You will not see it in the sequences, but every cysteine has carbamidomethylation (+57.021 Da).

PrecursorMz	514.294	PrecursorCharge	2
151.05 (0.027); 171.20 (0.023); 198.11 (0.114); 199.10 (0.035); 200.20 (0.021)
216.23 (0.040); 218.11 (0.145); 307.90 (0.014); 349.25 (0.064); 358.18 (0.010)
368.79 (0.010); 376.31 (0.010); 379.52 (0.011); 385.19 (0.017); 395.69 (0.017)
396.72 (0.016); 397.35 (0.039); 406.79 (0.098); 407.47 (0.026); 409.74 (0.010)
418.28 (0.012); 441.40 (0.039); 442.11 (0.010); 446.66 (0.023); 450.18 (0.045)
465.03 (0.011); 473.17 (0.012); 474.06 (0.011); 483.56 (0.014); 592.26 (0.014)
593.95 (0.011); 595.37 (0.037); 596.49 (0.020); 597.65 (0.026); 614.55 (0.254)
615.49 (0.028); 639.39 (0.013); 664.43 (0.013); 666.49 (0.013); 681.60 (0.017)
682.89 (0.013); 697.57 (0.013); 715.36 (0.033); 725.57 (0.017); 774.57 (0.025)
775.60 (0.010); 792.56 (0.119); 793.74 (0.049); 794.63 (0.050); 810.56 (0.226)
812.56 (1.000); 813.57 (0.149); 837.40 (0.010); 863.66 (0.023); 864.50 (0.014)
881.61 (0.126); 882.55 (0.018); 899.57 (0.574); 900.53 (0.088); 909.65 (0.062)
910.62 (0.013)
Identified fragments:
812.56: y8
899.57: y9
614.55: y6
810.56: b8
813.57: y8 13C
218.11: y2
881.61: b9
792.56: b8-H2O
198.11: b2-H2O
406.79: y8++
900.53: y9 13C
349.25: y7-H2O++
794.63: y8-H2O
793.74: b8-H2O 13C
216.23: b2
397.35: b4-NH3
715.36: y7
615.49: y6 13C
863.66: b9-H2O
Candidates, best first:
  KSPTPVAEAK (99%)
Mods: none
Monoisotopic mass: 1026.5710 Da
Explained intensity: 80%
Bonds covered: 6 of 9
Protein match: Microtubule associated protein 1B (MAP1B, A0A3Q1MTY6)
Taxon: Bos taurus
Measured neutral mass: 1026.573 Da
Order not shown by the fragments: P5-E8

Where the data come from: The sample derives from Bos taurus. Sample conditions: material: brain cortex; health: healthy; treatment: aged (16-24 years). The peptides result from digestion with trypsin. The peptide ions were fragmented by CID; the mass spectrometer was LTQ Orbitrap. MS2 resolution: low (0.5 m/z tolerance).